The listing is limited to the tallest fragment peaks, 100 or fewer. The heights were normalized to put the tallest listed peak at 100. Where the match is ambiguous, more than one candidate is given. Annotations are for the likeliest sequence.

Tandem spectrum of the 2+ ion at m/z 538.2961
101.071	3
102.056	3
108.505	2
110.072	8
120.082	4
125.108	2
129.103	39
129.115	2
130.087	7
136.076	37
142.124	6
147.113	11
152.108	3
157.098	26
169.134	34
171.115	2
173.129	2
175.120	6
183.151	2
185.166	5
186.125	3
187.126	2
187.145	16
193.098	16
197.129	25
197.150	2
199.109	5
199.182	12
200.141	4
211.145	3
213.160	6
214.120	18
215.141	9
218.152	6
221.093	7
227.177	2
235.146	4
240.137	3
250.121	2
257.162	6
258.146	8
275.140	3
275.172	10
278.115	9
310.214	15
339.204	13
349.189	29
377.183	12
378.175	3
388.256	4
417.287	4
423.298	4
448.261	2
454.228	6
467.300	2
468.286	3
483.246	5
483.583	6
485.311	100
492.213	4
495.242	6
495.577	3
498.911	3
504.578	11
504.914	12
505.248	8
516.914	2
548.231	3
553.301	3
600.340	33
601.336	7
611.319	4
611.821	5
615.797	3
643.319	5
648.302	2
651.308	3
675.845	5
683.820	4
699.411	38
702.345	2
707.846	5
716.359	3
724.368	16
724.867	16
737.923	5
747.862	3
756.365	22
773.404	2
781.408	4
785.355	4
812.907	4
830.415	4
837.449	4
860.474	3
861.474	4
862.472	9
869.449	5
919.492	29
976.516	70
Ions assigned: Imm-Q (101.07) | a2 (129.10) | y1-NH3 (130.09) | Imm-Y (136.08) | y1 (147.11) | b2 (157.10) | int. PL-CO (183.15) | a3 (186.13) | int. GY-CO (193.10) | int. PL (211.15) | b3 (214.12) | int. GY (221.09) | y2-H2O (257.16) | y2-NH3 (258.15) | y2 (275.17) | int. GGY (278.12) | int. PLQ (339.20) | a4 (349.19) | b4 (377.18) | y3 (388.26) | y4-H2O (467.30) | y4-NH3 (468.29) | y4 (485.31) | y5 (600.34) | y6 (699.41) | y7 (862.47) | y8 (919.49) | y9 (976.52)
Best candidate: VGGYVDPLQK [99%]
Molecular formula: C49H78N12O15; Mass error: +6.2 ppm; Share of listed intensity explained: 56%; Backbone bonds with an ion: 9 of 9; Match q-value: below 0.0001; Organism: Acididesulfobacillus acetoxydans; Order not shown by the fragments: none

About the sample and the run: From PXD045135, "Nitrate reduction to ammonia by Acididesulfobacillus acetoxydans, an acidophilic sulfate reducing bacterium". Taxon: Acididesulfobacillus acetoxydans. Recorded for this sample: strain: DSM 29876; material: cells; medium: anoxic basal medium with glycerol and yeast extract; time: mid-exponential phase; treatment: sulfate as electron acceptor (20 mM sulfate). Protein cleavage by trypsin. The spectra come from Orbitrap Exploris 480, and fragmentation was by HCD.